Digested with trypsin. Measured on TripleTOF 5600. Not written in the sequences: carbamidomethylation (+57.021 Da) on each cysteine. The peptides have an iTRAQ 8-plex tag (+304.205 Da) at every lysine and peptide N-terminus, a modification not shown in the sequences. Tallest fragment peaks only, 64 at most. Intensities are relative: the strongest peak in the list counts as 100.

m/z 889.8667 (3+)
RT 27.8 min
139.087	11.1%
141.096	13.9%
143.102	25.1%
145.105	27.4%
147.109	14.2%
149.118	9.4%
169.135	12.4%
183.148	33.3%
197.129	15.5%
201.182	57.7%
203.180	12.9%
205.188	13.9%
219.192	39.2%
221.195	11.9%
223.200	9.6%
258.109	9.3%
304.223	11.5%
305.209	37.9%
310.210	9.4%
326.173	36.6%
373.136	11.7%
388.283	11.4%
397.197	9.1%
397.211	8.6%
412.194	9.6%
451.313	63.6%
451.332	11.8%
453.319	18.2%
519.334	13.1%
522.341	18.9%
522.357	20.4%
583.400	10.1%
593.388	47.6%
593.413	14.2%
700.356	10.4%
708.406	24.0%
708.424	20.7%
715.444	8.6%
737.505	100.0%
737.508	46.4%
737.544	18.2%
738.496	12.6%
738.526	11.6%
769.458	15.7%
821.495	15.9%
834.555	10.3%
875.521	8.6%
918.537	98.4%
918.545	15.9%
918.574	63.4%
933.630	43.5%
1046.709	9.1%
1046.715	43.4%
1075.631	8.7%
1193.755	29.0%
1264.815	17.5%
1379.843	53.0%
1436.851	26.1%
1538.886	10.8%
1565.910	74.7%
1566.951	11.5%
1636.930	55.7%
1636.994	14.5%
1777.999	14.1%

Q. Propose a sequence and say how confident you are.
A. KPVIFADGEALPLDAAK - 0.99

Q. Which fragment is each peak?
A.
* 1565.910 = b9
* 451.313 = y1
* 1636.930 = b10
* 1379.843 = b7
* 593.388 = y3
* 737.508 = b1
* 933.630 = b3
* 1046.715 = b4
* 305.209 = whole tag
* 1193.755 = b5
* 1436.851 = b8
* 708.424 = y4
* 522.357 = y2
* 1264.815 = b6
* 821.495 = y5
* 918.545 = y6
* 373.136 = int(ADGE)
* 834.555 = b2
* 310.210 = int(PVI)
* 258.109 = int(GEA)
* 875.521 = b11++